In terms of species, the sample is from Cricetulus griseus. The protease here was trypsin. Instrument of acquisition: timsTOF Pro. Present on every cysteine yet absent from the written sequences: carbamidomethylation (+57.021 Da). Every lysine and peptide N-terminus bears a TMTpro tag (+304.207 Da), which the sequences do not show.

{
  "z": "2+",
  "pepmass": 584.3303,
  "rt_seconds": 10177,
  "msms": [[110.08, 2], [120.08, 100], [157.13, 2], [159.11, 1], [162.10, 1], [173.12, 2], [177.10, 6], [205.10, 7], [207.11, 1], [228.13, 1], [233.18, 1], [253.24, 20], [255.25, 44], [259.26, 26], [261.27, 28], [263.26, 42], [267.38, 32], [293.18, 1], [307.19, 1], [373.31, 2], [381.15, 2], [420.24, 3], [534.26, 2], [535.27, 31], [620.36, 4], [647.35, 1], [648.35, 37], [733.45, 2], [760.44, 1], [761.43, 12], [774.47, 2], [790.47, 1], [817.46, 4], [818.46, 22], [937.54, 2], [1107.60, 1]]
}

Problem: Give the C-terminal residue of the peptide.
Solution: Residue: leucine or isoleucine (L/I).

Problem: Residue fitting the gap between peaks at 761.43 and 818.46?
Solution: The two peaks differ by 57.03; this matches glycine (G), residue mass 57.02.

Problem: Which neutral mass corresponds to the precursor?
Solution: Neutral mass: 1166.646 Da; formula: (m/z − 1.00728) × 2.

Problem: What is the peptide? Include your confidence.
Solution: DDLLGFAL (confidence 0.95)

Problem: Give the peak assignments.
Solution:
ion	m/z
immonium F	120.08
internal GF	205.10
b1	420.24
b2	535.27
a3	620.36
b3	648.35
b4	761.43
a5	790.47
b5	818.46

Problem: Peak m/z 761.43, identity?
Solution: m/z 761.43 corresponds to b4, i.e. the first 4 residues (DDLL), charge 1+.

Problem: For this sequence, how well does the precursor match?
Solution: Calculation gives m/z 584.3327, hence an error of -4.0 ppm.